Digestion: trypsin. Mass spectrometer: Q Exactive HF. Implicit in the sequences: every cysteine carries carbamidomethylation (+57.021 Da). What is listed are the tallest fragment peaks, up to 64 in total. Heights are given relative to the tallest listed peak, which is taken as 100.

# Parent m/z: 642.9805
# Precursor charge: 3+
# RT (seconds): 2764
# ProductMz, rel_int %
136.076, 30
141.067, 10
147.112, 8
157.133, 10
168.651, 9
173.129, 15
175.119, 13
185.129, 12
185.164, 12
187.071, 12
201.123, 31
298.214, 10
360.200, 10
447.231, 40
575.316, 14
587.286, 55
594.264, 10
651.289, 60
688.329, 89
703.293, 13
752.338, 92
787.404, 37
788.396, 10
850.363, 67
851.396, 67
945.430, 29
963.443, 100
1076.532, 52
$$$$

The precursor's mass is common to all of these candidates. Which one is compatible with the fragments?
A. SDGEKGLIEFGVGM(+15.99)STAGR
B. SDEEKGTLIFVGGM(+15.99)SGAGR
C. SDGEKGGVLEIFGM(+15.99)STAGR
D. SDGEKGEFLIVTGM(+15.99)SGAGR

Answer D: SDGEKGEFLIVTGM(+15.99)SGAGR.

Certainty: confident
Peak annotations: 175.119 [y1] | 360.200 [y4] | 447.231 [y5] | 594.264 [y6] | 651.289 [y7] | 752.338 [y8] | 851.396 [y9] | 703.293 [b7] | 850.363 [b8] | 963.443 [b9] | 1076.532 [b10] | 787.404 [y9-CH4SO] | 945.430 [b9-H2O] | 173.129 [int(VT-CO)] | 187.071 [int(GE)] | 201.123 [int(VT)]